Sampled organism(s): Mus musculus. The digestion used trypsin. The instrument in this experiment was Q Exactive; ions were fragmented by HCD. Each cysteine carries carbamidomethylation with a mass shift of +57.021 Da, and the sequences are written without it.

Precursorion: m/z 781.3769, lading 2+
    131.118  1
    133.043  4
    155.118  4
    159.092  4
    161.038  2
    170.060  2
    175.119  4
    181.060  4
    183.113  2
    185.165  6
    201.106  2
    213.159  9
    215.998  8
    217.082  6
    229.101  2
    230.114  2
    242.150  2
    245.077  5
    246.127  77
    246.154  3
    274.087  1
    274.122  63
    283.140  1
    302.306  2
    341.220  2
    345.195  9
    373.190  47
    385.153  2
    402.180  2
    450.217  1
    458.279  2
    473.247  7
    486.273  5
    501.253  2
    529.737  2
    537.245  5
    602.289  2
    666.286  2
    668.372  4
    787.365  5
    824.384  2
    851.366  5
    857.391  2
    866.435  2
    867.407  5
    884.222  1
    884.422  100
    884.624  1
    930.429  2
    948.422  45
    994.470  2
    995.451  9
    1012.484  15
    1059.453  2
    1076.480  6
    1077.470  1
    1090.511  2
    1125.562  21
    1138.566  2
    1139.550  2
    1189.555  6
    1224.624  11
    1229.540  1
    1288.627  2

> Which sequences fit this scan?
- CIVLQPGQESGM(+15.99)AR	near certain, 99%

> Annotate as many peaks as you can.
175.119 y1
246.154 y2
450.217 y4
537.245 y5
666.286 y6
851.366 y8
948.422 y9
1076.480 y10
1189.555 y11
1288.627 y12
274.122 b2
373.190 b3
486.273 b4
473.247 y5-CH4SO
602.289 y6-CH4SO
787.365 y8-CH4SO
884.422 y9-CH4SO
1012.484 y10-CH4SO
1059.453 y10-NH3
529.737 y10-H2O++
1125.562 y11-CH4SO
1224.624 y12-CH4SO
133.043 a1
246.127 a2
345.195 a3
458.279 a4
185.165 int. IV-CO
213.159 int. IV
217.082 int. ES
242.150 int. LQ
283.140 int. QPG
341.220 int. VLQ

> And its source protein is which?
Isoform 3 of Interferon alpha/beta receptor 2 (Ifnar2, O35664-3), residues 227 to 240.

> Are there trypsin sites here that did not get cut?
It has none.

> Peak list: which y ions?
y1, y2, y4, y5, y6, y8, y9, y10, y11 and y12.

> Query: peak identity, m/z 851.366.
m/z 851.366 is due to y8, that is, the last 8 residues (GQESGMAR), charge 1+.